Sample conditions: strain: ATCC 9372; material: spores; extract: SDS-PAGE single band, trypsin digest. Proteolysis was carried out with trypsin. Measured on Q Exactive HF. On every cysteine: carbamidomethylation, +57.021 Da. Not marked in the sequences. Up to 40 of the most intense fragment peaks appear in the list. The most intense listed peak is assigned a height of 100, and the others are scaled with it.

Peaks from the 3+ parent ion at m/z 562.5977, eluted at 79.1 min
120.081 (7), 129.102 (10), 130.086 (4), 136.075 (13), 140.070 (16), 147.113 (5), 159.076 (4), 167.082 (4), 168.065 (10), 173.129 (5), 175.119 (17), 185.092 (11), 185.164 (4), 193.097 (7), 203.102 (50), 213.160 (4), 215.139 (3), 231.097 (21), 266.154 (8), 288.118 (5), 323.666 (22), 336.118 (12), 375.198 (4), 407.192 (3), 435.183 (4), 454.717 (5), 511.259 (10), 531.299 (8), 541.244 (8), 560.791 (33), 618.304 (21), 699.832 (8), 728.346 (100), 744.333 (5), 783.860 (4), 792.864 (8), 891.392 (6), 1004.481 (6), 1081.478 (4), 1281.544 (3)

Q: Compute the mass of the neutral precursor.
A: 1684.771 Da [(m/z − 1.00728) × 3].

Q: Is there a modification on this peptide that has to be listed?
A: No modifications to list.

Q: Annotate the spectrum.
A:
immonium F 120.081
immonium Y 136.075
y1 175.119
VL-CO internal 185.164
a2 203.102
VL internal 213.160
b2 231.097
y4++ 266.154
b3 288.118
y5++ 323.666
GYD internal 336.118
y3 375.198
y7++ 454.717
y8++ 511.259
y4 531.299
y9++ 560.791
y10++ 618.304
y11++ 699.832
y12++ 728.346
y13-H2O++ 783.860
y13++ 792.864
y7-NH3 891.392
y8-NH3 1004.481

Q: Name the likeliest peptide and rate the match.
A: TEGYDVLFDDRAER
Posterior probability: 99%

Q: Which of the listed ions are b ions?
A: b2 and b3.

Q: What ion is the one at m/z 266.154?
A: The signal at m/z 266.154 corresponds to y4++, namely the last 4 residues (RAER), charge 2+.

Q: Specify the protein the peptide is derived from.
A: Proline--tRNA ligase (proS, A0ABN3Z888), residues 498 to 511.